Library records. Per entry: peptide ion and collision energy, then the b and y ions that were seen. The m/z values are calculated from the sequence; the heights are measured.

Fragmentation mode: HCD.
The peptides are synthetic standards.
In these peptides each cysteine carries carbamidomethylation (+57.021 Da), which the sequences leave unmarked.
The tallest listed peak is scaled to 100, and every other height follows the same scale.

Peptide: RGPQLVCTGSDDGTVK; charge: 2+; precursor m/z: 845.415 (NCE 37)
147.113 100 y1
246.181 44 y2
404.250 44 y4
439.241 13 b4
440.206 13 y9 2+
519.277 25 y5
552.325 25 b5
651.394 77 b6
811.424 36 b7
912.472 17 b8
969.493 18 b9
1171.552 44 b11
1286.579 74 b12
1343.601 27 b13
1444.649 26 b14

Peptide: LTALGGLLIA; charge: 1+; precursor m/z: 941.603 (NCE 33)
203.139 5 y2
215.139 8 b2
286.176 19 b3
316.223 1 y3
399.260 15 b4
456.282 8 b5
513.303 71 b6
626.387 100 b7
739.471 43 b8
852.555 5 b9

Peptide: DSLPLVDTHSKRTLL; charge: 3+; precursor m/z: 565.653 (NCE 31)
203.066 7 b2
316.150 1 b3
478.288 6 y8 2+
502.335 1 y4
535.801 3 y9 2+
585.336 14 y10 2+
625.356 3 b6
641.878 12 y11 2+
690.404 100 y12 2+
717.462 3 y6
746.946 4 y13 2+
854.521 2 y7
955.568 2 y8
1070.595 2 y9

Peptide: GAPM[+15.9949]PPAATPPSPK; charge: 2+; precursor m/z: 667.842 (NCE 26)
226.119 2 b3
244.166 1 y2
373.154 8 b4
481.769 26 y10 2+
525.303 5 y5
555.287 2 y11 2+
603.813 100 y12 2+
626.351 1 y6
865.478 5 y9
962.531 53 y10
1109.566 2 y11

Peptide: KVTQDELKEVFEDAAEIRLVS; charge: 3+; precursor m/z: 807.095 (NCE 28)
228.171 22 b2
474.303 22 y4
536.288 67 b9 2+
572.304 22 b5
585.822 56 b10 2+
587.388 44 y5
659.356 33 b11 2+
701.346 33 b6
716.430 56 y6
723.877 33 b12 2+
739.380 78 y13 2+
781.391 56 b13 2+
787.467 78 y7
803.428 11 y14 2+
814.430 56 b7
816.909 33 b14 2+
852.428 22 b15 2+
858.504 67 y8
916.949 22 b16 2+
942.525 22 b8
973.531 100 y9
1071.568 11 b9
1096.558 56 y19 2+
1102.574 56 y10
1108.084 22 b19 2+
1146.092 22 y20 2+
1170.636 22 b10
1249.642 44 y11

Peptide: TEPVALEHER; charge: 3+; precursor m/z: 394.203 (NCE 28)
175.119 10 y1
221.114 4 y3 2+
231.098 45 b2
285.635 1 y4 2+
304.162 8 y2
342.177 9 y5 2+
377.696 37 y6 2+
427.230 24 y7 2+
441.220 20 y3
475.756 87 y8 2+
570.263 28 y4
683.347 27 y5
754.384 100 y6
853.453 22 y7

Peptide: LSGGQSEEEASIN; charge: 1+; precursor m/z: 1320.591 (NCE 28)
133.061 1 y1
201.123 3 b2
246.145 3 y2
315.166 2 b4
333.177 3 y3
404.214 4 y4
443.225 37 b5
530.257 22 b6
533.257 6 y5
659.299 50 b7
662.299 7 y6
788.342 67 b8
791.342 3 y7
878.374 6 y8
917.385 67 b9
988.422 100 b10
1006.432 3 y9
1063.454 3 y10
1075.454 49 b11
1120.475 7 y11
1188.538 28 b12
1207.507 2 y12

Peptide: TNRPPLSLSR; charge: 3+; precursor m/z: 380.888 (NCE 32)
175.119 29 y1
186.603 5 b3 2+
216.098 3 b2
235.130 9 b4 2+
262.151 20 y2
283.656 10 b5 2+
336.706 2 y6 2+
340.198 3 b6 2+
372.199 28 b3
375.235 18 y3
385.232 7 y7 2+
462.267 100 y4
463.283 33 y8 2+
469.252 14 b4
520.304 42 y9 2+
575.351 15 y5
672.404 9 y6
679.389 3 b6
766.421 1 b7
769.457 16 y7